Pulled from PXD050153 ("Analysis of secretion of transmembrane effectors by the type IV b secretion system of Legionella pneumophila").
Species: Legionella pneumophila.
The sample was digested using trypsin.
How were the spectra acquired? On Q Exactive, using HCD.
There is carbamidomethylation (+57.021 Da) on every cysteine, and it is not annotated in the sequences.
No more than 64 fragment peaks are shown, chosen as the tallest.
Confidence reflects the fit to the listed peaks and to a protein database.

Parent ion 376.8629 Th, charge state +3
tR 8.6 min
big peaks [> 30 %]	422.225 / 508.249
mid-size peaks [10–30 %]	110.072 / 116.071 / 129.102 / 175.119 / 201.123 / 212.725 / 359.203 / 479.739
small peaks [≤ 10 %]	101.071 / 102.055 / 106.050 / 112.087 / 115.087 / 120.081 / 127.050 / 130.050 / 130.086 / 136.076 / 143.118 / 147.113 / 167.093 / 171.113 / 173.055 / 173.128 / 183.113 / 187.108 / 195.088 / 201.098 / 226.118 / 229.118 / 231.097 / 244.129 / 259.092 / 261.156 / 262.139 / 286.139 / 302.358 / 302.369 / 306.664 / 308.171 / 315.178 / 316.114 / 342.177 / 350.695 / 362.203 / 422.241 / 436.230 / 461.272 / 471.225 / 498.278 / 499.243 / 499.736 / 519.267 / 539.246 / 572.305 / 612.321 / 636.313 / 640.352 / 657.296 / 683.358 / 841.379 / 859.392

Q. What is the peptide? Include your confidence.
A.
- LGDE[Methyl]ANRPSR [0.90]

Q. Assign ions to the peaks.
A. 112.09 [imm. R-NH3], 143.12 [a2], 171.11 [b2], 173.06 [internal-GD], 175.12 [y1], 231.10 [internal-DE[Methyl]-CO], 259.09 [internal-DE[Methyl]], 286.14 [b3], 306.66 [y5-NH3++], 315.18 [y5++], 316.11 [internal-GDE[Methyl]], 342.18 [y3-NH3], 350.70 [y6++], 359.20 [y3], 422.23 [y7++], 471.23 [y8-NH3++], 479.74 [y8++], 498.28 [y4-NH3], 499.24 [y9-H2O++], 499.74 [y9-NH3++], 508.25 [y9++], 612.32 [y5-NH3], 683.36 [y6-NH3]

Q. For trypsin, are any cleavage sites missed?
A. It has none.